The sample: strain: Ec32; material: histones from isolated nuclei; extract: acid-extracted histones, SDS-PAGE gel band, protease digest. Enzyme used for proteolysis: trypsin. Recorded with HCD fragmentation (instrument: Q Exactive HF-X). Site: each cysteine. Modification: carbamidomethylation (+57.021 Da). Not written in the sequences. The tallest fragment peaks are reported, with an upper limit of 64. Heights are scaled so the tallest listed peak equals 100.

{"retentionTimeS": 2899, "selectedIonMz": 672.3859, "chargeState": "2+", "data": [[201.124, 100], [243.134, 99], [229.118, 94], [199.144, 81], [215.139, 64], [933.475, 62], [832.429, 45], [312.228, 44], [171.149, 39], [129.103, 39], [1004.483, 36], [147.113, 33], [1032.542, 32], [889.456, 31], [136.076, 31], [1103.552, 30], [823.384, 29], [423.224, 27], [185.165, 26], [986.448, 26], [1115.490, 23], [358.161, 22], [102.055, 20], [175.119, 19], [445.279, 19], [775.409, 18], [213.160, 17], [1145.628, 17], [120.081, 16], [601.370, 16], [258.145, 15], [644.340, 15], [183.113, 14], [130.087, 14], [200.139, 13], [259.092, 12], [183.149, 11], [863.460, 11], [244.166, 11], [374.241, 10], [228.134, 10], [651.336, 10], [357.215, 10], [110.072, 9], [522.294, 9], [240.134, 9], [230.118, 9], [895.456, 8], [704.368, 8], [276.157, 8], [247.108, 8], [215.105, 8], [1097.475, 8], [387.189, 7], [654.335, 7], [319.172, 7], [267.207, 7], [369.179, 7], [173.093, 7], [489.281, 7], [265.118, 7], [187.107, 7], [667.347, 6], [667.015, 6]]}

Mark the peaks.
y1 +R: 175.119
y3 +GS: 319.172
y5 +GI: 489.281
y7 +NT: 704.368
y8 +A: 775.409
y9 +G: 832.429
y10 +T: 933.475
y11 +V: 1032.542
y12 +I: 1145.628
b2 +VV: 199.144
b3 +I: 312.228
a2: 171.149
int GIG: 228.134
int VTG-H2O: 240.134
int VTG: 258.145

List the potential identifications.
VVIVTGANTGIGSR, secure

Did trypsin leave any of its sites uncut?
It has none.

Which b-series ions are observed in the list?
b2 and b3.

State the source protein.
Uncharacterized protein (Esi_0010_0019, D8LBW3), residues 47 to 60.

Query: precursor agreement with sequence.
The expected m/z is 672.3857, making the error +0.3 ppm.